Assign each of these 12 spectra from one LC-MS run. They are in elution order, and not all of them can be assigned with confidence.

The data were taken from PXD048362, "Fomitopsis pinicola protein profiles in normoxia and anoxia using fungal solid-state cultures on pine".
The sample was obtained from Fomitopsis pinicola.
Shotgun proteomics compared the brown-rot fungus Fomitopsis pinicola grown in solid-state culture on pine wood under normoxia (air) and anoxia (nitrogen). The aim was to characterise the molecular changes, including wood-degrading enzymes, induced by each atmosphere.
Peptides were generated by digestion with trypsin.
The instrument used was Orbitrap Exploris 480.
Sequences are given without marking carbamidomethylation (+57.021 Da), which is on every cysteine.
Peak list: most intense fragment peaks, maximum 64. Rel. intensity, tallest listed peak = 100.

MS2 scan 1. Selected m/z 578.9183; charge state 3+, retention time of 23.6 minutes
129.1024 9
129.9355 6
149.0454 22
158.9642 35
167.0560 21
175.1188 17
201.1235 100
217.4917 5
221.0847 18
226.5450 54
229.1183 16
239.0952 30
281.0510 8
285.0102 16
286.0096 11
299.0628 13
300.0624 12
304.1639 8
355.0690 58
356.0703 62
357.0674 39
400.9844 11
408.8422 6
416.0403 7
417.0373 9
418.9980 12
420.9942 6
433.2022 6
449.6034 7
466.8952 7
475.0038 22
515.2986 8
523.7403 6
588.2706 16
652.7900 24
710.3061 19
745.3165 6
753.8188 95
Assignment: no reliable match

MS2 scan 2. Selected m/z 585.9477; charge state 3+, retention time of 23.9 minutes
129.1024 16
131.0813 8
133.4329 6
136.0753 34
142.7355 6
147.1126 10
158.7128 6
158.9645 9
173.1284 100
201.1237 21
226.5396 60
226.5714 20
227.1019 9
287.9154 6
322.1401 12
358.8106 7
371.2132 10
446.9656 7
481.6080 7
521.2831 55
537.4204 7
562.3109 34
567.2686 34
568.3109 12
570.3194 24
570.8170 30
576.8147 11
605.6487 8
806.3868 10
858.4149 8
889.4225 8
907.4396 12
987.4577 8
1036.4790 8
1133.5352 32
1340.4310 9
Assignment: SLTGYTPETDESGKE(me)K
Est. probability: 0.20
Close rivals: SLTGYTPETDESGK(me)EK - 0.10
Localization is not certain.
Fragment matches for the first candidate: 173.1284 -> a2 | 562.3109 -> y5 | 567.2686 -> y10++ | 136.0753 -> imm(Y) | 1133.5352 -> y10 | 201.1237 -> b2 | 129.1024 -> y1-H2O | 907.4396 -> y8 | 322.1401 -> int(TGY) | 147.1126 -> y1 | 806.3868 -> y7 | 227.1019 -> int(PE) | 1036.4790 -> y9 | 889.4225 -> y8-H2O

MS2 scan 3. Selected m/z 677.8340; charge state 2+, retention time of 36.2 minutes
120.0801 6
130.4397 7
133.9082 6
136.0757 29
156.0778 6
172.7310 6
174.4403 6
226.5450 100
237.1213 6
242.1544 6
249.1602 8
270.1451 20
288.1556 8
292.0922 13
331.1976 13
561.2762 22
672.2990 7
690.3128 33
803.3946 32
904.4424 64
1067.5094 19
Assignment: SSLYTIENANSR
Est. probability: 0.90
Mass error: +0.7 ppm; From protein: Ricin B lectin domain-containing protein (FOMPIDRAFT_82435, S8E2V5); Position in protein: 61-72
Fragment matches: 904.4424 -> y8 | 690.3128 -> y6 | 803.3946 -> y7 | 136.0757 -> imm(Y) | 561.2762 -> y5 | 270.1451 -> b3-H2O | 1067.5094 -> y9 | 288.1556 -> b3 | 672.2990 -> y6-H2O

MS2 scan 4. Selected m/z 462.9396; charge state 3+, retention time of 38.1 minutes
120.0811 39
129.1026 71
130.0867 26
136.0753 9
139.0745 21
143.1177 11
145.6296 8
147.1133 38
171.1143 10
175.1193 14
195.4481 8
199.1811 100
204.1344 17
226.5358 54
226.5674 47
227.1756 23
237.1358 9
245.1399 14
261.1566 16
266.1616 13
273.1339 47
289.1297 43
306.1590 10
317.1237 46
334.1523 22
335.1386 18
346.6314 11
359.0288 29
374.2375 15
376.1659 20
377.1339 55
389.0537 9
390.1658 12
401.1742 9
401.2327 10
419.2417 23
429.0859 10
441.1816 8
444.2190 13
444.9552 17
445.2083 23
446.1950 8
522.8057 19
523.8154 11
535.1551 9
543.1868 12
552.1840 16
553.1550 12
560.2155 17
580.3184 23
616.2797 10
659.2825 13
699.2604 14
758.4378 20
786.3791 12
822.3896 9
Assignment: LLDGTKGEVVLGGK via the M+1 peak
Est. probability: 0.99
From protein: Aldehyde dehydrogenase (FOMPIDRAFT_1023287, S8E8Q3); Position in protein: 307-320
Fragment matches: 199.1811 -> a2 | 129.1026 -> y1-H2O | 147.1133 -> y1 | 130.0867 -> y1-NH3 | 580.3184 -> y12++ | 227.1756 -> b2 | 758.4378 -> y8 | 522.8057 -> y11++ | 204.1344 -> y2 | 261.1566 -> y3 | 374.2375 -> y4

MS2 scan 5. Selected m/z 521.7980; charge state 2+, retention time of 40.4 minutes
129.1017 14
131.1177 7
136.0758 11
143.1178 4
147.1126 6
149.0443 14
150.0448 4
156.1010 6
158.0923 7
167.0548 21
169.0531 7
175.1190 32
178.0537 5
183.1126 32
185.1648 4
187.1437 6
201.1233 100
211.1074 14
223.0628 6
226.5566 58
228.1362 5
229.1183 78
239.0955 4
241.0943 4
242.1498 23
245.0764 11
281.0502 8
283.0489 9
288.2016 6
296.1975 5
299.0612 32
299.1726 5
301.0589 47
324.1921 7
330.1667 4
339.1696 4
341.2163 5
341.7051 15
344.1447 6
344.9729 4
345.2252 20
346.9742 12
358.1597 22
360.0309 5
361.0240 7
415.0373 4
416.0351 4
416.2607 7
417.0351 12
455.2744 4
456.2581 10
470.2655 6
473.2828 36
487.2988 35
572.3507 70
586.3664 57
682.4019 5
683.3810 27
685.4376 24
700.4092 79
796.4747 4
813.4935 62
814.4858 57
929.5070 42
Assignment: no reliable match

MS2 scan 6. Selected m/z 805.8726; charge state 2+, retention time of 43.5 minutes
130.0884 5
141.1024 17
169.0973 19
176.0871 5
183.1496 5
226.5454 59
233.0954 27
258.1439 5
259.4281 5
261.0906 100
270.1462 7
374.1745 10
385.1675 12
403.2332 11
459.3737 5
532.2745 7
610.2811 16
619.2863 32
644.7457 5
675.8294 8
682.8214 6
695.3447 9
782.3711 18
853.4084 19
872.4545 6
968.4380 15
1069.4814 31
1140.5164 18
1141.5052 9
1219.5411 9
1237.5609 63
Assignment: MELPATDASYEQQK
Est. probability: 0.75
Fragment matches: 261.0906 -> b2 | 1237.5609 -> y11 | 619.2863 -> y11++ | 1069.4814 -> y9 | 233.0954 -> a2 | 169.0973 -> int(PA) | 853.4084 -> y7 | 782.3711 -> y6 | 1140.5164 -> y10 | 141.1024 -> int(PA-CO) | 610.2811 -> y11-H2O++ | 968.4380 -> y8 | 403.2332 -> y3 | 374.1745 -> b3 | 695.3447 -> y5 | 675.8294 -> y12++ | 270.1462 -> int(PAT) | 532.2745 -> y4 | 258.1439 -> y2-NH3 | 130.0884 -> y1-NH3

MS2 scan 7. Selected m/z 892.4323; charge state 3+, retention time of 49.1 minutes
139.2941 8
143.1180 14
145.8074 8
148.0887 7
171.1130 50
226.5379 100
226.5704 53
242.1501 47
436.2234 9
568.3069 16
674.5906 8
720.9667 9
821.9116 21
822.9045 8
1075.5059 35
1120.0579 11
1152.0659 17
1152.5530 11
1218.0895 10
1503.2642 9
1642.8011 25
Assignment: no peptide assigned

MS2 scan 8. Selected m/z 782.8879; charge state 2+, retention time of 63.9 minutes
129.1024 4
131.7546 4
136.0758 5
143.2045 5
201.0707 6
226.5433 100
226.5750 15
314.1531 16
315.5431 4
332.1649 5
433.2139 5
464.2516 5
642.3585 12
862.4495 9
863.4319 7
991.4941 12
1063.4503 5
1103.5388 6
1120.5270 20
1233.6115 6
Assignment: MSLIEEGYPQ(deam)QIR
Est. probability: 0.45
Close rivals: MSLIEEGYPQQ(deam)IR - 0.40
Localization is not certain.
From protein: Alpha-1,4 glucan phosphorylase (FOMPIDRAFT_1124792, S8FLU7); Position in protein: 459-471
Fragment matches for the first candidate: 1120.5270 -> y9 | 314.1531 -> b3-H2O | 991.4941 -> y8 | 642.3585 -> y5 | 862.4495 -> y7 | 1233.6115 -> y10 | 201.0707 -> b2-H2O | 136.0758 -> imm(Y) | 332.1649 -> b3

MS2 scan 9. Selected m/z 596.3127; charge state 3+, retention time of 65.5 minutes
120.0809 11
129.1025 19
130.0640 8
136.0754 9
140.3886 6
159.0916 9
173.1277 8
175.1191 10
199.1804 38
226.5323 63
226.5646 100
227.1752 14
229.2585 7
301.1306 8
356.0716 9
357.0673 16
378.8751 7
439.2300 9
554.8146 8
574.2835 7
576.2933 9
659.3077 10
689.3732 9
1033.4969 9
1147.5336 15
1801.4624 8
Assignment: LILNWNDTQLHYTR
Est. probability: 0.99
Mass error: +0.0 ppm; From protein: Alpha-1,4 glucan phosphorylase (FOMPIDRAFT_1124792, S8FLU7); Position in protein: 96-109
Fragment matches: 199.1804 -> a2 | 1147.5336 -> y9 | 227.1752 -> b2 | 175.1191 -> y1 | 1033.4969 -> y8 | 136.0754 -> imm(Y) | 689.3732 -> y5 | 576.2933 -> y4 | 439.2300 -> y3 | 159.0916 -> imm(W) | 574.2835 -> y9++

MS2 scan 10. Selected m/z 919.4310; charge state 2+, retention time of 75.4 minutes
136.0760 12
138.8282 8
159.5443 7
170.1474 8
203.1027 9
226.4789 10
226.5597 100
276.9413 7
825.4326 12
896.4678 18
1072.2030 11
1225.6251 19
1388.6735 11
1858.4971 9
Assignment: TTSCYTDLASELSYVK
Est. probability: 0.90
Mass error: +1.3 ppm; From protein: cellulase (FOMPIDRAFT_100175, S8EE09); Position in protein: 274-289
Fragment matches: 1225.6251 -> y11 | 896.4678 -> y8 | 136.0760 -> imm(Y) | 825.4326 -> y7 | 1388.6735 -> y12 | 203.1027 -> b2

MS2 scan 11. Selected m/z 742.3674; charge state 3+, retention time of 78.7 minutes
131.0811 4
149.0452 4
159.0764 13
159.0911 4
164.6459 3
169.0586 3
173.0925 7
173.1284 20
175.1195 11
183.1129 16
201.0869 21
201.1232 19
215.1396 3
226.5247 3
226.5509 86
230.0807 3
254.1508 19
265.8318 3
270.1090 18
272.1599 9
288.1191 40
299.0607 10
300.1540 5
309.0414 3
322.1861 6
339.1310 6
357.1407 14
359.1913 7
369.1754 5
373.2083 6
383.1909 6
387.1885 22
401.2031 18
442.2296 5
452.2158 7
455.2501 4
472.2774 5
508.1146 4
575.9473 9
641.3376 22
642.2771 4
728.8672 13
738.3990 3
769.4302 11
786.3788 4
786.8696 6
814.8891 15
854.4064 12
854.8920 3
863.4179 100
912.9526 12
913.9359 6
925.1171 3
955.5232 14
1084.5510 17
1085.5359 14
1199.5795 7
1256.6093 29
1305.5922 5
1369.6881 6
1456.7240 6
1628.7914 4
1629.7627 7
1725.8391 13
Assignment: ISAEVPGDSLGDEWKGYVFR
Est. probability: 0.75
Fragment matches: 863.4179 -> y15++ | 288.1191 -> int(SAE) | 1256.6093 -> y10 | 641.3376 -> y5 | 387.1885 -> int(SAEV) | 201.0869 -> int(AE) | 173.1284 -> a2 | 254.1508 -> b3-H2O | 201.1232 -> b2 | 401.2031 -> b4 | 270.1090 -> int(PGD) | 1084.5510 -> y8 | 183.1129 -> b2-H2O | 814.8891 -> y14++ | 357.1407 -> int(PGDS) | 955.5232 -> y7 | 1725.8391 -> y15 | 728.8672 -> y12++ | 159.0764 -> int(SA) | 912.9526 -> y16++ | 854.4064 -> y15-H2O++ | 769.4302 -> y6 | 175.1195 -> y1 | 272.1599 -> b3 | 1199.5795 -> y9 | 173.0925 -> int(AE-CO) | 373.2083 -> a4 | 322.1861 -> y2 | 1456.7240 -> y12 | 1369.6881 -> y11 | 383.1909 -> b4-H2O | 369.1754 -> int(VPGD) | 300.1540 -> int(AEV) | 1628.7914 -> y14 | 159.0911 -> imm(W) | 131.0811 -> int(SA-CO) | 786.3788 -> y13++ | 854.8920 -> y15-NH3++

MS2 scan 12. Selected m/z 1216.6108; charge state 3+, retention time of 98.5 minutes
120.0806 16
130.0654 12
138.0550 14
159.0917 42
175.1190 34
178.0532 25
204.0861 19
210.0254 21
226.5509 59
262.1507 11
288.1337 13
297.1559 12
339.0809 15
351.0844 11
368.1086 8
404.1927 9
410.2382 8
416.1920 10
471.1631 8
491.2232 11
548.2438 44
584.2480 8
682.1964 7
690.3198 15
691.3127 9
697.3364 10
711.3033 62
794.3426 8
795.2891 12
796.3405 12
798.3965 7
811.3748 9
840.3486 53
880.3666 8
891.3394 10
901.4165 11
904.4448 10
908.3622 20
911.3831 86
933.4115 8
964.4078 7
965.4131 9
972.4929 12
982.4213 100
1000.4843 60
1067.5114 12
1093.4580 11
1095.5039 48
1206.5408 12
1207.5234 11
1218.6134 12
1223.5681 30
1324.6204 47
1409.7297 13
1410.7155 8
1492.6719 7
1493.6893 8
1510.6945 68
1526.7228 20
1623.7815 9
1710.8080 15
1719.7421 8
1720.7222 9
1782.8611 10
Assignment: R(me)DLSDNWVPAQLWVVSQIGDSSLYTIENANSR
Est. probability: 0.15
Close rivals: RD(me)LSDNWVPAQLWVVSQIGDSSLYTIENANSR - 0.10; RDLSD(me)NWVPAQLWVVSQIGDSSLYTIENANSR - 0.10
Localization is not certain.
Fragment matches for the first candidate: 1000.4843 -> b8 | 159.0917 -> imm(W) | 175.1190 -> y1 | 1526.7228 -> y14 | 690.3198 -> y6 | 1409.7297 -> b12 | 972.4929 -> a8 | 1067.5114 -> y9 | 262.1507 -> y2 | 901.4165 -> b7 | 697.3364 -> b6-H2O | 904.4448 -> y8 | 798.3965 -> b13++